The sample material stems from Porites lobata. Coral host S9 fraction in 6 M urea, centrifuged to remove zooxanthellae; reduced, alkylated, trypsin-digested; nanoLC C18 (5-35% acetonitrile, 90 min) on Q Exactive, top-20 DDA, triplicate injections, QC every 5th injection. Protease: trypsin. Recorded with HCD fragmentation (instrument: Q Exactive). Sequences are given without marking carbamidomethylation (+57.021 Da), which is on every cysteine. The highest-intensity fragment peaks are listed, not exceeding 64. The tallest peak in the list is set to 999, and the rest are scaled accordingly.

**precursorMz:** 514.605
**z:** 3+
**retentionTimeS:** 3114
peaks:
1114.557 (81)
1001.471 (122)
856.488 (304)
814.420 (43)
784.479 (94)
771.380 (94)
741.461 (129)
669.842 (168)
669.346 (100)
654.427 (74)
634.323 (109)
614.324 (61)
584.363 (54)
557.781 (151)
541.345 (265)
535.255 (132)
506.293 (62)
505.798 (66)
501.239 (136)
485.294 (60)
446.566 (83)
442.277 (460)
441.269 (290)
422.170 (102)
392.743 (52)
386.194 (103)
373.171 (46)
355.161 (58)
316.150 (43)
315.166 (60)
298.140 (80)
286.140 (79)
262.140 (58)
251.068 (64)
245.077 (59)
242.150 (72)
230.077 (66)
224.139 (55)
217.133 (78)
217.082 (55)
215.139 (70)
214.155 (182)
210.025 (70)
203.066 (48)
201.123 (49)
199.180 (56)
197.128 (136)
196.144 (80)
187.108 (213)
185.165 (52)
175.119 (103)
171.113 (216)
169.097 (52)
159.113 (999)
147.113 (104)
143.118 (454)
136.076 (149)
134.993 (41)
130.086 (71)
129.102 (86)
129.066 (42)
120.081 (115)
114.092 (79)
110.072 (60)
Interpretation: SVQILTEHVICDK
ID confidence: firm, 99%
Modifications: only the fixed ones; Monoisotopic mass: 1540.7919 Da; Backbone bonds with an ion: 10 of 12; Protein's organism: Porites lobata; Observed mass: 1540.793 Da; Order not fixed by the main ion series: S1-V2, T6-E7
Peak identities: 110.07 (H immonium) | 129.10 (y1-H2O+) | 130.09 (y1-NH3+) | 147.11 (y1+) | 159.11 (a2+) | 169.10 (b2-H2O+) | 187.11 (b2+) | 197.13 (int(LT-H2O)) | 214.16 (int(QI-CO)) | 215.14 (int(LT)) | 242.15 (int(QI)) | 262.14 (y2+) | 298.14 (b3-NH3+) | 315.17 (b3+) | 386.19 (y6++) | 422.17 (y3+) | 501.24 (y8++) | 535.26 (y4+) | 557.78 (y9++) | 614.32 (y10++) | 634.32 (y5+) | 669.35 (y11-H2O++) | 669.84 (y11-NH3++) | 771.38 (y6+) | 1001.47 (y8+) | 1114.56 (y9+)
Apparently also in the isolation window: AVDSLVPIGR (2+, m/z 513.80): 171.11 (b2+) | 175.12 (y1+) | 286.14 (b3+) | 373.17 (b4+) | 442.28 (y4+) | 541.35 (y5+) | 654.43 (y6+) | 741.46 (y7+) | 856.49 (y8+)